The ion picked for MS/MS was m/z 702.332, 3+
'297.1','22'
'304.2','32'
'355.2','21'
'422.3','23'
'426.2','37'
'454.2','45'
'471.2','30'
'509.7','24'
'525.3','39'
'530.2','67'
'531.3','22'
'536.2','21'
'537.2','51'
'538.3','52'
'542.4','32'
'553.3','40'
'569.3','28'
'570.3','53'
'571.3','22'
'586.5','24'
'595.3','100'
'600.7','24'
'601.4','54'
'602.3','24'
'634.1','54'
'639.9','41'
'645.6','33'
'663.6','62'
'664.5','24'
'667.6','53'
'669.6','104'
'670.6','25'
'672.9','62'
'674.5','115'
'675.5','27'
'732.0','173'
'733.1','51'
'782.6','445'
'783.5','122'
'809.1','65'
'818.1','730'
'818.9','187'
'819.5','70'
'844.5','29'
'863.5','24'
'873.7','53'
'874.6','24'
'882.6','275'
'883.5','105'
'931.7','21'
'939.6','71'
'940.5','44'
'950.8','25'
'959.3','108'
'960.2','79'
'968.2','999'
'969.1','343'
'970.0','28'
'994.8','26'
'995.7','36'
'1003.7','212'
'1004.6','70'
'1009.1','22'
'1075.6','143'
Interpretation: VAGNEATDFENIDKAPEER
Reliability: firm, 99%
Not ruled out: n/a
Mods: none
Share of listed intensity explained: 58%
Backbone bonds with an ion: 11 of 18
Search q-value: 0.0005
Precursor neutral mass: 2103.974 Da
Peak assignments: {"304.2": "y2", "530.2": "y4", "601.4": "y5", "844.5": "y7", "674.5": "y11^2", "732.0": "y12^2", "782.6": "y13^2", "818.1": "y14^2", "882.6": "y15^2", "968.2": "y17^2", "1003.7": "y18^2", "669.6": "y18^3", "471.2": "b5", "542.4": "b6", "454.2": "b5-NH3", "525.3": "b6-NH3", "959.3": "y17-H2O^2 or y17-NH3^2", "531.3": "y4 M+1", "602.3": "y5 M+1"}

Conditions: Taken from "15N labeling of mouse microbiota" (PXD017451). Sample conditions: organism: Mus musculus gut microbiota; material: stool; treatment: 15N-labelled diet; mixture: labelled sample plus unlabelled day 0 reference. enzyme=trypsin. MS2 spectra: CID, acquired on LTQ Orbitrap Elite. Fragment masses are of low resolution, good to about 0.5 m/z.